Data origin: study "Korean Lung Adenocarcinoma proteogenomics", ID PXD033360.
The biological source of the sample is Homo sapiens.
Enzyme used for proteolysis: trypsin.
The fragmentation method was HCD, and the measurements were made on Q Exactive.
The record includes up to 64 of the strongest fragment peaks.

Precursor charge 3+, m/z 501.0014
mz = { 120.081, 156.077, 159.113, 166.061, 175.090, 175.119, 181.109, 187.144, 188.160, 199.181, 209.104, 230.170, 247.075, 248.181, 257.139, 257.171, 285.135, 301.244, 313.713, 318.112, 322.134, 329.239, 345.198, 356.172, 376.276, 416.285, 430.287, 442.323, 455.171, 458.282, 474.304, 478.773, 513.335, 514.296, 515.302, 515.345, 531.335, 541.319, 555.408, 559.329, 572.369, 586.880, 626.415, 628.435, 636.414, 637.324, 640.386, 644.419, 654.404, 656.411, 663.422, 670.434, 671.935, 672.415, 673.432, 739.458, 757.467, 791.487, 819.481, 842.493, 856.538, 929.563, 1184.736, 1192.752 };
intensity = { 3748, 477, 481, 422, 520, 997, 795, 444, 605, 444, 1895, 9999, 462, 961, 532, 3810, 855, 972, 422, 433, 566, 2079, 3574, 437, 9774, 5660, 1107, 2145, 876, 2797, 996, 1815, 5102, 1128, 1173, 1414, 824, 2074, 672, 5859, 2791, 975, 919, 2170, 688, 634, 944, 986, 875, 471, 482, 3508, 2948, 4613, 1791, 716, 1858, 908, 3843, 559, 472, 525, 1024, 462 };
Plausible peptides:
1. (+229.16)-VLIDSVLRK(+229.16) (prob. 0.99)
Mods: a TMT 6/10/11-plex tag on the N-terminus and a TMT 6/10/11-plex tag on K9; Error: +1.2 ppm; Cleavages seen: 7 of 8; From protein: ATP-dependent RNA helicase DHX29 (DHX29, Q7Z478); Protein positions: 1334-1342; Taxon: Homo sapiens; Stretches of unproven order: L7-R8
Assignments:
230.17 → cleaved tag
301.24 → a(1)
329.24 → b(1)
376.28 → y(1)
416.29 → y(5) 2+
442.32 → b(2)
555.41 → b(3)
586.88 → y(8) 2+
628.44 → y(3)-NH3
670.43 → b(4)
739.46 → b(5)-H2O
757.47 → b(5)
856.54 → b(6)
929.56 → y(6)-NH3
Likely also present: (+229.16)-DITLFHAMDTLHK(+229.16) (4+), giving b(2) 458.28, y(2) 513.34, b(3) 559.33, y(3) 626.42, b(4) 672.42, b(5) 819.48, y(5) 842.49